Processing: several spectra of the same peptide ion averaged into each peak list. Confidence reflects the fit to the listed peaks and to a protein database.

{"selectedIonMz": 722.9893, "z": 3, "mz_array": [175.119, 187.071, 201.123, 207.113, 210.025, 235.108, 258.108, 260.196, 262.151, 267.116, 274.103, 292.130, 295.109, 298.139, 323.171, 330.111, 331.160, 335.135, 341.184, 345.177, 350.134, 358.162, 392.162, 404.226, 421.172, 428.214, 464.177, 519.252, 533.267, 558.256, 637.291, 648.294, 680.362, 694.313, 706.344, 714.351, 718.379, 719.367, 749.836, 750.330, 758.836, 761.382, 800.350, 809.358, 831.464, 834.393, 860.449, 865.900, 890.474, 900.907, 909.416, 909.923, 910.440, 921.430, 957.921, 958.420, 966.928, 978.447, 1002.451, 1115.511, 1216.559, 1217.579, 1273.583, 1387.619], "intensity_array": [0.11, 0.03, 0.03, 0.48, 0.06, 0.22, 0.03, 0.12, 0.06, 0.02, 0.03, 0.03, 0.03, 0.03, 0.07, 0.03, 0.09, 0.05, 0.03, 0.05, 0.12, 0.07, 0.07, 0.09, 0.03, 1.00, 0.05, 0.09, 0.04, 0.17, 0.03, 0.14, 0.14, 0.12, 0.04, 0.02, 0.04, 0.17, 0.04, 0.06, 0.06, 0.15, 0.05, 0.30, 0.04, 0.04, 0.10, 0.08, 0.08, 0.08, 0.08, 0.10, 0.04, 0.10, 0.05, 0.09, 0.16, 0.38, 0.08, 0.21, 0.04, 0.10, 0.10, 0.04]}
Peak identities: 175.119 y1 +R | 404.226 y4 +SAA | 533.267 y5 +E | 719.367 y7 +SV | 834.393 y8 +D | 921.430 y9 +S | 978.447 y10 +G | 1115.511 y11 +H | 558.256 y11++ | 1216.559 y12 +T | 1273.583 y13 +G | 637.291 y13++ | 1387.619 y14 +N | 694.313 y14++ | 758.836 y15++ +E | 809.358 y16++ +T | 865.900 y17++ +L | 909.416 y18++ +S | 966.928 y19++ +D | 1002.451 y20++ +A | 235.108 b2 +YA | 350.134 b3 +D | 749.836 y15-H2O++ | 800.350 y16-H2O++ | 900.907 y18-NH3++ | 957.921 y19-H2O++ | 958.420 y19-NH3++ | 207.113 a2 | 187.071 internal AD | 201.123 internal SL | 274.103 internal ADS | 750.330 y15-H2O++ isotope | 909.923 y18++ isotope
Interpretation: YADSLTENGTHGSDSVESAAR
Chance of being right: 99%
Modifications: none
Formula: C87H135N27O38
Calculated monoisotopic mass: 2165.9461 Da
Matched intensity: 57%
Backbone bonds with an ion: 17 of 20
Protein match: Nucleoside diphosphate kinase (ndk, P0A763)
Residues: 107-127
Order taken from the database: S15-V16, S18-A20

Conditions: Sampled organism(s): Escherichia coli. Tandem mass spectra were obtained by HCD.